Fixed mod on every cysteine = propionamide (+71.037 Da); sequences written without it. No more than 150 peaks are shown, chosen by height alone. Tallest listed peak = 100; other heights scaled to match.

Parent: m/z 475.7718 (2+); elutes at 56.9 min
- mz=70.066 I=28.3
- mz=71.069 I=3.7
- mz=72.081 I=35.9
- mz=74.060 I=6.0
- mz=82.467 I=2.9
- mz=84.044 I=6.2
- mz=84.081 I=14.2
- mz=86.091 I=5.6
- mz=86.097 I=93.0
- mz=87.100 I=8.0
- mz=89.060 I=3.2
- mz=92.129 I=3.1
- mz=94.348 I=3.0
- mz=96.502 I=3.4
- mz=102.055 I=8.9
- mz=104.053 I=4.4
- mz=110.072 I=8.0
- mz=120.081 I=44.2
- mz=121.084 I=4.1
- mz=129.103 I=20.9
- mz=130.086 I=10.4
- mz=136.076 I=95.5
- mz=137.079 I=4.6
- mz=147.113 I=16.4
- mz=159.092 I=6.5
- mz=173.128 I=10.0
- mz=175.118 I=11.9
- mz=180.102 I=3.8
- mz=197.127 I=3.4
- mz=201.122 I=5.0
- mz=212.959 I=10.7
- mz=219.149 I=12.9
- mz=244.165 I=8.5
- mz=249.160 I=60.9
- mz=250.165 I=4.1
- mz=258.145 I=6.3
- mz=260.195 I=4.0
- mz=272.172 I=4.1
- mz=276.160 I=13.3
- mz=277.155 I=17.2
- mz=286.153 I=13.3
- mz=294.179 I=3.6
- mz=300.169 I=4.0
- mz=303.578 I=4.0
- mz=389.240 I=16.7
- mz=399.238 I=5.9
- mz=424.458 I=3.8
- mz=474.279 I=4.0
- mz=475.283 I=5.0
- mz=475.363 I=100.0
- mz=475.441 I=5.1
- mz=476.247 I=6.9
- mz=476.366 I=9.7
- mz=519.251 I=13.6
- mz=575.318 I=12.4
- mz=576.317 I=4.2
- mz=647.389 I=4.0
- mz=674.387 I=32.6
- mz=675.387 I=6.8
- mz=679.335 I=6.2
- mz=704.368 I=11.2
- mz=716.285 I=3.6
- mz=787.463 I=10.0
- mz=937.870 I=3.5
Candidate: YLVWLEK (0.99)
Modifications: none; Precursor error: +1.8 ppm; Bond coverage: 4 of 6; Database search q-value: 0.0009; Neutral mass: 949.529 Da; Stretches of unproven order: Y1-L2, L5-E6
Labelled peaks: immonium Y = 136.076; immonium L/I = 86.097; a(2) = 249.160; immonium V = 72.081; y(5) = 674.387; y(1)-18 = 129.103; b(2) = 277.155; y(3) = 389.240; y(1) = 147.113; immonium K-17 = 84.081; VW internal = 286.153; y(4) = 575.318; y(1)-17 = 130.086; immonium E = 102.055; immonium L/I isotope = 87.100; y(5) isotope = 675.387; immonium W = 159.092; y(2)-18 = 258.145; immonium E-18 = 84.044; LVW internal = 399.238; immonium Y isotope = 137.079; y(4) isotope = 576.317; a(2) isotope = 250.165; WL internal = 300.169

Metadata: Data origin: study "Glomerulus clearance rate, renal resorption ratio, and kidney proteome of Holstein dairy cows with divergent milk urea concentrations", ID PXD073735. Sample origin: Bos taurus. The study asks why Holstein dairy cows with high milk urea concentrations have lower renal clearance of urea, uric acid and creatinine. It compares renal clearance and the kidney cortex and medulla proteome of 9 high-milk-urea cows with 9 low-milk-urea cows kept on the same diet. Sample details: strain: German Holstein; material: kidney cortex and medulla; medium: total mixed ration, 15% crude protein. Digested with trypsin. Instrument: Q Exactive HF.